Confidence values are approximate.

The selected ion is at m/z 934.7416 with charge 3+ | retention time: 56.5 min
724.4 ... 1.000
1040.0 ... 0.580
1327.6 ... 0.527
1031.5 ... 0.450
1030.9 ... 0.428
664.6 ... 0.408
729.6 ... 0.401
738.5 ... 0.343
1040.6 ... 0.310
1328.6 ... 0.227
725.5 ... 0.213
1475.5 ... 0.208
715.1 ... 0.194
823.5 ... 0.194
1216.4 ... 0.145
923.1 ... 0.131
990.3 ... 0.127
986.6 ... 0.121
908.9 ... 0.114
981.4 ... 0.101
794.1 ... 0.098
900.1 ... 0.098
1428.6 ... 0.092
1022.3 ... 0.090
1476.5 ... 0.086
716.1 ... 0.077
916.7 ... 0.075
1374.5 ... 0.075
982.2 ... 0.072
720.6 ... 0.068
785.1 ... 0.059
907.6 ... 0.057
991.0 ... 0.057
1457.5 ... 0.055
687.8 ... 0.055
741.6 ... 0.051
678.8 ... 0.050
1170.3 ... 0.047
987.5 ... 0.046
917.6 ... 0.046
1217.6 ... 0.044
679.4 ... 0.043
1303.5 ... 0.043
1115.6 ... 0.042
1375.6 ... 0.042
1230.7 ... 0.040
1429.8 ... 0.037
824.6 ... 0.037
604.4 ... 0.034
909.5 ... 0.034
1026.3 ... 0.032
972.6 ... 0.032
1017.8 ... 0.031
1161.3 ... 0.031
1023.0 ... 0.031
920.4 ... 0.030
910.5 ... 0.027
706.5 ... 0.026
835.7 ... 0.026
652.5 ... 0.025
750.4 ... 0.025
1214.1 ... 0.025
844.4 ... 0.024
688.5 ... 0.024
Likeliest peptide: WMM(ox)EHEENLSATPDEYVPYSTTR
Estimated confidence: 0.55
Other possibilities: WM(ox)MEHEENLSATPDEYVPYSTTR (confidence 0.45)
These differ only in where the modification sits.
Precursor neutral mass: 2801.203 Da
Ions assigned for the leading candidate: y6 (724.4), y7 +V (823.5), y8 +Y (986.6), y9 +E (1115.6), y10 +D (1230.7), y11 +P (1327.6), y11++ (664.6), y12 +T (1428.6), y12++ (715.1), y13++ +A (750.4), y14++ +S (794.1), y16++ +NL (907.6), b9 (1216.4), b10 +S (1303.5), b11 +A (1374.5), b11++ (687.8), b12 +T (1475.5), b12++ (738.5), b14++ +PD (844.4), b15++ +E (908.9), b16++ +Y (990.3), b17++ +V (1040.0), b12-H2O++ (729.6), b15-H2O++ (900.1), b16-H2O++ (981.4), b17-H2O++ (1030.9), y6 isotope (725.5), y7 isotope (824.6), y8 isotope (987.5), b9 isotope (1217.6), y11 isotope (1328.6), b11 isotope (1375.6), y12 isotope (1429.8), b12 isotope (1476.5)

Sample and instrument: The sample is from Magallana gigas. Sample details: material: gill mitochondria. Digestion enzyme: trypsin. The method of fragmentation was CID. Fragments were measured at unit resolution, so match them within 0.5 m/z.